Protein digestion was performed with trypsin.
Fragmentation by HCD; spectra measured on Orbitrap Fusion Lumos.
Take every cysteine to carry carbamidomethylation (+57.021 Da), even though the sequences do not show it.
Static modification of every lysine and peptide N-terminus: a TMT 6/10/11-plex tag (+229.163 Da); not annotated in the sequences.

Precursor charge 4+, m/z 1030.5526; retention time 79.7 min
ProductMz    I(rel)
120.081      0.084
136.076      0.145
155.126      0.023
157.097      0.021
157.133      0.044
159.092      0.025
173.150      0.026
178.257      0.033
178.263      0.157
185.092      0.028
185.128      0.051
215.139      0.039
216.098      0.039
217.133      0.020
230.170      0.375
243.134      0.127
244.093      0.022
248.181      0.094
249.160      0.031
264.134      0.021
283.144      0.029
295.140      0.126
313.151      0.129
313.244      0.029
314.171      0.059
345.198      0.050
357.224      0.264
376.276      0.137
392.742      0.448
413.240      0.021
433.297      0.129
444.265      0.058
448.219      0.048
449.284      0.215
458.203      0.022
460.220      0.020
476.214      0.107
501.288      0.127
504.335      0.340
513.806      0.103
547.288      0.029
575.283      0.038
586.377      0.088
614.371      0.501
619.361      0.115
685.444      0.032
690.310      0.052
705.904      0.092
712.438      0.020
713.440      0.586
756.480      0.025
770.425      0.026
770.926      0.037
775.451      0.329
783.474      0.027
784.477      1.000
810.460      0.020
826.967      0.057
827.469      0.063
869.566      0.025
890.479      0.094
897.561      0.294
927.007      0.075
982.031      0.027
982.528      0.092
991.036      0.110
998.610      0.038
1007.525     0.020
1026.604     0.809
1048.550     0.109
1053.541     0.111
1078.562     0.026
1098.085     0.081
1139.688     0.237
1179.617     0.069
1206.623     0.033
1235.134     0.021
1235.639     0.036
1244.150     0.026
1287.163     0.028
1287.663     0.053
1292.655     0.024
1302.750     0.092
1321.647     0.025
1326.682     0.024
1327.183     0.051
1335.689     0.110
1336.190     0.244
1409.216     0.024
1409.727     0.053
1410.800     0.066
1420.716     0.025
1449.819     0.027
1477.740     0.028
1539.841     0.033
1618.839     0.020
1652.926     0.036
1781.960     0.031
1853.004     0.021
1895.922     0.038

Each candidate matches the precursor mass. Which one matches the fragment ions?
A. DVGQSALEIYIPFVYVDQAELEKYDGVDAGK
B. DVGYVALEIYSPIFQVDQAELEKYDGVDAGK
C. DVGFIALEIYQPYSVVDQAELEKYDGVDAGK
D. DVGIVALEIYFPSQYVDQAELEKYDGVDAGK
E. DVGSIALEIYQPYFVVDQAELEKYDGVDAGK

Select D (DVGIVALEIYFPSQYVDQAELEKYDGVDAGK). b and y ions matched to peaks: 23 for A, 23 for B, 22 for C, 34 for D and 22 for E.

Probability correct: 0.99
Assigned peaks: 376.276 [y1]; 433.297 [y2]; 504.335 [y3]; 619.361 [y4]; 775.451 [y6]; 890.479 [y7]; 1053.541 [y8]; 1410.800 [y9]; 705.904 [y9^2]; 1539.841 [y10]; 770.425 [y10^2]; 1652.926 [y11]; 826.967 [y11^2]; 1781.960 [y12]; 1853.004 [y13]; 927.007 [y13^2]; 991.036 [y14^2]; 1048.550 [y15^2]; 1098.085 [y16^2]; 1179.617 [y17^2]; 1287.163 [y19^2]; 1335.689 [y20^2]; 1409.216 [y21^2]; 345.198 [b1]; 444.265 [b2]; 501.288 [b3]; 614.371 [b4]; 713.440 [b5]; 784.477 [b6]; 897.561 [b7]; 1026.604 [b8]; 1139.688 [b9]; 1302.750 [b10]; 1449.819 [b11]; 982.031 [y14-H2O^2]; 982.528 [y14-NH3^2]; 1235.134 [y18-NH3^2]; 1326.682 [y20-H2O^2]; 1327.183 [y20-NH3^2]; 586.377 [a4]; 685.444 [a5]; 756.480 [a6]; 869.566 [a7]; 998.610 [a8]; 157.097 [int VG]; 157.133 [int AL-CO]; 185.092 [int PS]; 185.128 [int AL]; 215.139 [int LE-CO]; 216.098 [int SQ]; 243.134 [int LE]; 244.093 [int DQ]; 295.140 [int PSQ-H2O]; 313.151 [int PSQ]; 314.171 [int ALE]; 413.240 [int VALE]; 460.220 [int FPSQ]; 476.214 [int PSQY]; 575.283 [int PSQYV]; 690.310 [int PSQYVD]; 120.081 [immonium F]; 136.076 [immonium Y]; 230.170 [cleaved tag]; 770.926 [y10^2 isotope]; 827.469 [y11^2 isotope]; 1235.639 [y18-NH3^2 isotope]; 1287.663 [y19^2 isotope]; 1336.190 [y20^2 isotope]; 1409.727 [y21^2 isotope]